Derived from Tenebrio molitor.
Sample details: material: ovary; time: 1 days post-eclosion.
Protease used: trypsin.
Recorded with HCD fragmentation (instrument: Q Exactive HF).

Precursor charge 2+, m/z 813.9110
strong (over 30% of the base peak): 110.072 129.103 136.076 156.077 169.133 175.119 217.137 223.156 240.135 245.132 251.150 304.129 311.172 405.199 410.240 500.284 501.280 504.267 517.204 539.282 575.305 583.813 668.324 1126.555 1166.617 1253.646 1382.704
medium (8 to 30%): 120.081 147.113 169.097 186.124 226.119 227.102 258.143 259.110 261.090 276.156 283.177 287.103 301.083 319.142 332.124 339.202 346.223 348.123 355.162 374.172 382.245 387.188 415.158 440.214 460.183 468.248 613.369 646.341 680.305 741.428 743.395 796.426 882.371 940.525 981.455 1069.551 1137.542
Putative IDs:
  IMESPEQAQLPIDR (99%)
Modified residues: none | Elemental formula: C69H115N19O24S | Explained intensity: 36% | Precursor neutral mass: 1625.807 Da
Peaks accounted for: 175.119 [y1], 217.137 [a2], 245.132 [b2], 339.202 [internal QLP], 348.123 [internal MES], 355.162 [internal PEQ], 374.172 [b3], 410.240 [internal AQLP], 500.284 [y4], 575.305 [y10-NH3++], 583.813 [y10++], 613.369 [y5], 741.428 [y6], 940.525 [y8], 1069.551 [y9], 1166.617 [y10], 1253.646 [y11], 1382.704 [y12]